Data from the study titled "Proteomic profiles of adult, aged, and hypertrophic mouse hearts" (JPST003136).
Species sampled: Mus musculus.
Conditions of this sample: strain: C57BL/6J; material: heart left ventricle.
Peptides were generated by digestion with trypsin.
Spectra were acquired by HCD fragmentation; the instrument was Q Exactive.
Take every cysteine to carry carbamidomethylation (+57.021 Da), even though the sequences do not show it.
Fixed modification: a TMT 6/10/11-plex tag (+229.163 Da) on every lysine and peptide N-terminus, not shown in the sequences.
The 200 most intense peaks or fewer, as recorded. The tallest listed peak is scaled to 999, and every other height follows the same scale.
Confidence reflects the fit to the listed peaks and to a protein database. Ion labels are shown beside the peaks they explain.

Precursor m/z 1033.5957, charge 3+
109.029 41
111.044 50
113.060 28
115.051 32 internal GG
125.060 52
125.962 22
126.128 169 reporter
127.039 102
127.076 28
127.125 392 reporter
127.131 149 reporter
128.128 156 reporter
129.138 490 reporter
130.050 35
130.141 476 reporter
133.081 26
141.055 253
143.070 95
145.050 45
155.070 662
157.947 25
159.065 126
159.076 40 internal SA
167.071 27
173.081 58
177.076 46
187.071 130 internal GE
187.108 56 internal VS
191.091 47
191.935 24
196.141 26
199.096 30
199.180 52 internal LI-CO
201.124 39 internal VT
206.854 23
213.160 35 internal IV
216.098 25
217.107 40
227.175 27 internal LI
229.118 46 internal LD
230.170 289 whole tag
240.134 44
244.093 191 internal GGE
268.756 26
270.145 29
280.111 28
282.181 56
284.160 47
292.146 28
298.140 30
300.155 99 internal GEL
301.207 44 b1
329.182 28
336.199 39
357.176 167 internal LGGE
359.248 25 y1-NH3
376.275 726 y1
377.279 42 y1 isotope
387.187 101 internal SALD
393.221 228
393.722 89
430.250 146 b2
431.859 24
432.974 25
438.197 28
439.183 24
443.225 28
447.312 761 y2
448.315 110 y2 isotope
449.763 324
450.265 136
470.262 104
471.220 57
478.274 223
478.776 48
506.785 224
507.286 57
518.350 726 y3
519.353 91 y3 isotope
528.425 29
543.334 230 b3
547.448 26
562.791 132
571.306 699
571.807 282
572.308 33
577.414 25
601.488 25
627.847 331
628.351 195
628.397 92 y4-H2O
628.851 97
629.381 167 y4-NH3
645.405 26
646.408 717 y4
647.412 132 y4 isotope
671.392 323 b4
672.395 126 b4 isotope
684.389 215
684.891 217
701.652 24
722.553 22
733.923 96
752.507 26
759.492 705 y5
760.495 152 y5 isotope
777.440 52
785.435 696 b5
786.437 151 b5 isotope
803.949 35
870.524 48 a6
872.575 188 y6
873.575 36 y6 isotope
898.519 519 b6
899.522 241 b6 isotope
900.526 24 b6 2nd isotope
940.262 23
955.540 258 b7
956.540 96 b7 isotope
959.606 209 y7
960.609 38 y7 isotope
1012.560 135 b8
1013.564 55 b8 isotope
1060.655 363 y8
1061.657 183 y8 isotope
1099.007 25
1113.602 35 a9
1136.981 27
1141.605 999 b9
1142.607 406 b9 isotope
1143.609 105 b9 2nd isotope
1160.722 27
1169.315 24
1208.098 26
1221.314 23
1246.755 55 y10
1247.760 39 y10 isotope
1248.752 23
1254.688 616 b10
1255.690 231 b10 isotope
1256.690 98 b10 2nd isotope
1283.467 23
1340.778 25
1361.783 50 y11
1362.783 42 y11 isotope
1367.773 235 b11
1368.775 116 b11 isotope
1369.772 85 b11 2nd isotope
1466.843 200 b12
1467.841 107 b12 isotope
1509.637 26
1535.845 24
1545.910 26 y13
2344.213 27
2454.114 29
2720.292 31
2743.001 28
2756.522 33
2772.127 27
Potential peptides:
1. AEIQNLGGELIVSALDSVTSLIQAAK [0.99]
Calculated monoisotopic mass: 3097.7640 Da; Precursor error: +0.4 ppm; Matched intensity: 68%; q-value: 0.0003; Protein match: Catenin alpha-3 (Ctnna3, Q65CL1); Protein's organism: Mus musculus; Measured neutral mass: 3097.765 Da; Stretches of unproven order: A14-L15, S17-V18